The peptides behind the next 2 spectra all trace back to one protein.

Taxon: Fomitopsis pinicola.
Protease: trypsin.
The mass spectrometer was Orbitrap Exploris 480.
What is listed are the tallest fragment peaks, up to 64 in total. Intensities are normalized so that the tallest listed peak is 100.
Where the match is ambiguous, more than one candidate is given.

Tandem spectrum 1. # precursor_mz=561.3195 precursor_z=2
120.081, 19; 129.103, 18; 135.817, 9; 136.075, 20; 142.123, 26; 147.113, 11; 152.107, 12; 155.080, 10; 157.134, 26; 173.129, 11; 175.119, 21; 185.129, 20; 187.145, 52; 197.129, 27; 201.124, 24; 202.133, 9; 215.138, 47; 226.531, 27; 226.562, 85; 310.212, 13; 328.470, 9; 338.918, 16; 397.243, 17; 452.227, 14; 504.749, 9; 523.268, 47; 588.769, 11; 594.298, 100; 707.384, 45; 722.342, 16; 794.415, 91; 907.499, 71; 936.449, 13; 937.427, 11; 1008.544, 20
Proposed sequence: LTLSIAAYNR
Conf.: 0.99
Peak annotations: {"y(5)": 594.30, "y(7)": 794.42, "y(8)": 907.50, "a(2)": 187.15, "b(2)": 215.14, "y(4)": 523.27, "y(6)": 707.38, "b(2)-18": 197.13, "internal IA-28": 157.13, "internal LS": 201.12, "y(1)": 175.12, "y(9)": 1008.54, "internal IA": 185.13, "imm(Y)": 136.08, "b(4)-18": 397.24, "y(3)": 452.23, "b(3)-18": 310.21, "internal LS-28": 173.13}

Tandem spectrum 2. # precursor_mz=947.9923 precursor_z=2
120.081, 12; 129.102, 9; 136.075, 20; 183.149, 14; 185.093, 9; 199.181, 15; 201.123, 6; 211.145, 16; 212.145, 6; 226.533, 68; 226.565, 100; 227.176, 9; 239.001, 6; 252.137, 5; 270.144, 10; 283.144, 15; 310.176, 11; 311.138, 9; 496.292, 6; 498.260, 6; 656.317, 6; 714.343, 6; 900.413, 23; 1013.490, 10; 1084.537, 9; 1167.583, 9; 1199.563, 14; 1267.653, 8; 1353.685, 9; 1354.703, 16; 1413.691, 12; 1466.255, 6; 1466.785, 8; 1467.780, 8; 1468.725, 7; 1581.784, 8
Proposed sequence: LISPATLDAIGEAAFDYK
Conf.: 0.99
Peak annotations: {"y(8)": 900.41, "imm(Y)": 136.08, "a(2)": 199.18, "y(11)": 1199.56, "imm(F)": 120.08, "y(13)": 1413.69, "y(2)": 310.18, "y(9)": 1013.49, "internal PAT": 270.14, "b(2)": 227.18, "y(10)": 1084.54, "y(1)-18": 129.10, "y(15)": 1581.78, "internal PATLD": 498.26, "y(6)": 714.34, "internal PAT-18": 252.14}

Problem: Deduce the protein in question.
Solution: Cytochrome P450 (FOMPIDRAFT_1160380, S8EC42, Fomitopsis schrenkii).

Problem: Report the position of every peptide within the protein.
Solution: LISPATLDAIGEAAFDYK (176-193), LTLSIAAYNR (424-433).

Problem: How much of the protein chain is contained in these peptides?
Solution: Of 542 residues, they cover 28 (5%).